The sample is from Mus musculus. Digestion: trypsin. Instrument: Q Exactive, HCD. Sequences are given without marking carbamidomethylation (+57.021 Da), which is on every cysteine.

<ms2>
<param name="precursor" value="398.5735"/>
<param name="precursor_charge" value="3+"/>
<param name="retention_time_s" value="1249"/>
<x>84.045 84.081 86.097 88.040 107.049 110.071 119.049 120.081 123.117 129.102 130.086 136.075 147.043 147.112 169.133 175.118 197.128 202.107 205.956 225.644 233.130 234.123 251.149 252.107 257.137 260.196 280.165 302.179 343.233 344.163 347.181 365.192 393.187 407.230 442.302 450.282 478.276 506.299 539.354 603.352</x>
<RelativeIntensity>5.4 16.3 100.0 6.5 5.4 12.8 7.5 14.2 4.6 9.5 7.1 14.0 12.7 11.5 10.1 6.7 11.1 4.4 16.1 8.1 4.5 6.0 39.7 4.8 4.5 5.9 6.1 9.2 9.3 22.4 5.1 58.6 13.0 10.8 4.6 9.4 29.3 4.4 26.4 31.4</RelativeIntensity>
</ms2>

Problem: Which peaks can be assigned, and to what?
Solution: y1 (147.112), y2 (260.196), y3 (407.230), y4 (506.299), y5 (603.352), y5(2+) (302.179), b2 (251.149), b3 (365.192), b4 (478.276), y1-H2O (129.102), y1-NH3 (130.086), y3-CH4SO (343.233), y4-CH4SO (442.302), y5-CH4SO (539.354), b3-H2O (347.181), a4 (450.282), int(PV-CO) (169.133), int(PV) (197.128), int(HN) (252.107), int(PVM[Oxidation]) (344.163), K-NH3 immonium (84.081), L/I immonium (86.097), H immonium (110.071)

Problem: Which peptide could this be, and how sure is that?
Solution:
1. IHNLIPVM[Oxidation]LK, 99%

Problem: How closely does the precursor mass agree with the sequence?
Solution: The theoretical m/z is 398.5740, which gives an error of -1.3 ppm.